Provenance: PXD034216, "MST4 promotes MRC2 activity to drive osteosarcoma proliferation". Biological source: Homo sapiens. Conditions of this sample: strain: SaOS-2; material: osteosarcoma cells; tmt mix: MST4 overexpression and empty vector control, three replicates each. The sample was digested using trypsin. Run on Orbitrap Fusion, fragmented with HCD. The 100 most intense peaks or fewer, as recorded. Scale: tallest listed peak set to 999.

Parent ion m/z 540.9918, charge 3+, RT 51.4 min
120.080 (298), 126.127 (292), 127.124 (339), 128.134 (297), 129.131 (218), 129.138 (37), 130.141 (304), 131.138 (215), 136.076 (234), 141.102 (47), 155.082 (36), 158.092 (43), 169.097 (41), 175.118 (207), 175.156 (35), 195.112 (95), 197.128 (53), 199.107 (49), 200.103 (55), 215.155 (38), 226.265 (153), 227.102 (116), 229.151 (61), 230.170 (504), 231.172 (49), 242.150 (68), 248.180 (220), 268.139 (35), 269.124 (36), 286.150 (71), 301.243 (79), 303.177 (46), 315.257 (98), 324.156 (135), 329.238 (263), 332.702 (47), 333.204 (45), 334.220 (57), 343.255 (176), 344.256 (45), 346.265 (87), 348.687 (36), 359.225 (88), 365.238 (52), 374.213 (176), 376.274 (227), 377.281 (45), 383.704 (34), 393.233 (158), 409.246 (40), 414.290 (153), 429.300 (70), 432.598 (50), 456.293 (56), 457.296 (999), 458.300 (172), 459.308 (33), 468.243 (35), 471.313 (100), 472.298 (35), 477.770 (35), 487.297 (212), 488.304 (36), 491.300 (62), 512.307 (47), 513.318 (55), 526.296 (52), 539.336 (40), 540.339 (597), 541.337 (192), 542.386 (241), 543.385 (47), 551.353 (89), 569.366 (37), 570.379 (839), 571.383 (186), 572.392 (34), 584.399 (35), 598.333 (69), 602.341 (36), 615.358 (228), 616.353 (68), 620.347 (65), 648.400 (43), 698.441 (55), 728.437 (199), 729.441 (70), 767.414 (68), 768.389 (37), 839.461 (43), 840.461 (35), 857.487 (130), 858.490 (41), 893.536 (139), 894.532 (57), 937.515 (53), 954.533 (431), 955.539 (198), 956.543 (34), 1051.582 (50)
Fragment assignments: reporter at 126.127, reporter at 127.124, reporter at 128.134, reporter at 129.131, reporter at 129.138, reporter at 130.141, reporter at 131.138, y1-NH3 at 158.092, y1 at 175.118, int PP at 195.112, int PE-CO at 199.107, int AQ at 200.103, int PE at 227.102, whole tag at 230.170, whole tag M+1 at 231.172, int QL at 242.150, y2-NH3 at 286.150, a1 at 301.243, y2 at 303.177, int PPE at 324.156, b1 at 329.238, y3 at 374.213, a2 at 429.300, b2 at 457.296, b2 M+1 at 458.300, int PEIQ at 468.243, y8^2+ at 477.770, y4 at 487.297, y4 M+1 at 488.304, y9^2+ at 526.296, b3 at 570.379, b3 M+1 at 571.383, y5-NH3 at 598.333, y5 at 615.358, y6 at 728.437, y6 M+1 at 729.441, y7-H2O at 839.461, y7-H2O M+1 at 840.461, y7 at 857.487, y7 M+1 at 858.490, b6 at 893.536, b6 M+1 at 894.532, y8-NH3 at 937.515, y8 at 954.533, y8 M+1 at 955.539, y8 M+2 at 956.543, y9 at 1051.582
Proposed peptide: (+229.16)-VQLPPEIQLAQR
Estimated confidence: 99%
Could also be: none
Modified residues: a TMT 6/10/11-plex tag on the N-terminus
Mass error: -1.6 ppm
Backbone bonds with an ion: 11 of 11
Protein match: Ribosomal RNA processing protein 1 homolog A (RRP1, P56182)
Position in protein: 5-16
Protein's organism: Homo sapiens
Neutral mass: 1619.954 Da
Order not fixed by the main ion series: none